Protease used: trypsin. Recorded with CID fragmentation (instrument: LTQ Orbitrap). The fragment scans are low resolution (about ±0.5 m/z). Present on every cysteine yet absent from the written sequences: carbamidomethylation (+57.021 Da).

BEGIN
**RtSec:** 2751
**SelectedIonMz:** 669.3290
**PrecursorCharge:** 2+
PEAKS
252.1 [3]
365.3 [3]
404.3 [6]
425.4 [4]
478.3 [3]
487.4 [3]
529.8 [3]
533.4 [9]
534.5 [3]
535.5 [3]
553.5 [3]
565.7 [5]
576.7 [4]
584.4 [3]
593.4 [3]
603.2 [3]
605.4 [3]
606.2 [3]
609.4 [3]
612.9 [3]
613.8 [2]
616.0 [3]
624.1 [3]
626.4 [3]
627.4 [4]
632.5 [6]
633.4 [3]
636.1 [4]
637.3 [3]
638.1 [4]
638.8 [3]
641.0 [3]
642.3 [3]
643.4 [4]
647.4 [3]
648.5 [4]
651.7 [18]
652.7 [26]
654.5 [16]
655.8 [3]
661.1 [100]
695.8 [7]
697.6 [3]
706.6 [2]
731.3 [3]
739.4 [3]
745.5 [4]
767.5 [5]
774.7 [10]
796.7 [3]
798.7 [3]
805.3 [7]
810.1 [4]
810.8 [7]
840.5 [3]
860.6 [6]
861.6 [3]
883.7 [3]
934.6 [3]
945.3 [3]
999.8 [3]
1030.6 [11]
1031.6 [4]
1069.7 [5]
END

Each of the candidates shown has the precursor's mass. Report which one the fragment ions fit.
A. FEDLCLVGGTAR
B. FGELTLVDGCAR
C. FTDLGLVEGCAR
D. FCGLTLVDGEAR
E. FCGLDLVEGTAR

Answer E: FCGLDLVEGTAR.

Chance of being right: 99%
Labelled peaks:
b3: 365.3
y4: 404.3
b4: 478.3
y5: 533.4
y5 13C: 534.5
b5: 593.4
y6: 632.5
y6 13C: 633.4
y7: 745.5
y8: 860.6
y8 13C: 861.6
b8: 934.6
y10: 1030.6
y10 13C: 1031.6